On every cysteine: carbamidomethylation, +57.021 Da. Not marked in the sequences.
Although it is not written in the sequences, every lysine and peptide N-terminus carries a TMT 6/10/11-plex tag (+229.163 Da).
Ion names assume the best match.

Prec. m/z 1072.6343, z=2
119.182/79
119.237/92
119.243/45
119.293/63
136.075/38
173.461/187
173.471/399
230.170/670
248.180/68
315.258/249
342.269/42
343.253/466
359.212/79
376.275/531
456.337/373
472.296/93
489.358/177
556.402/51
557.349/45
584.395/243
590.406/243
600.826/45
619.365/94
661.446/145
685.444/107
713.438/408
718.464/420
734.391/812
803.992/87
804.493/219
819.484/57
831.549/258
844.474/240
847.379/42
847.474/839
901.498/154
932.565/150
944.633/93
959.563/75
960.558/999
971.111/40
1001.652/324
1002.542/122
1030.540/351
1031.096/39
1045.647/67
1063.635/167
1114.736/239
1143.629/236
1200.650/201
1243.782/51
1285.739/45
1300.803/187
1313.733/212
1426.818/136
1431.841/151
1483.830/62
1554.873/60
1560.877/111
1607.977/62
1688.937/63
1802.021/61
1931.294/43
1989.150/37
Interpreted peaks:
376.275,y1 +K
489.358,y2 +I
590.406,y3 +T
661.446,y4 +A
718.464,y5 +G
831.549,y6 +L
944.633,y7 +L
1001.652,y8 +G
1114.736,y9 +L
1243.782,y10 +E
1300.803,y11 +G
1431.841,y12 +M
1560.877,y13 +E
1688.937,y14 +Q
1802.021,y15 +L
343.253,b1 +I
456.337,b2 +L
584.395,b3 +Q
713.438,b4 +E
844.474,b5 +M
901.498,b6 +G
1030.540,b7 +E
1143.629,b8 +L
1200.650,b9 +G
1313.733,b10 +L
1426.818,b11 +L
1483.830,b12 +G
1554.873,b13 +A
315.258,a1
556.402,a3
685.444,a4
1002.542,a7
1285.739,a10
1063.635,precursor-H2O 2+
230.170,whole tag
Putative IDs:
1. ILQEMGELGLLGATIK	good
Theoretical neutral mass: 2143.2692 Da
Explained intensity: 61%
Protein: glutaryl-CoA dehydrogenase (ETF) (CTHT_0016680, G0S2B8)
Neutral mass: 2143.254 Da

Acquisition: Sample source (organism): Thermochaetoides thermophila. The sample: strain: CGMCC 3.17990; material: mycelium; medium: CCM medium; time: 3 days growth; temperature: 30, 50 and 55 °C mixed in one TMT set; fraction: 16. Digestion protease: trypsin. MS instrument: Q Exactive Plus | fragmentation: HCD.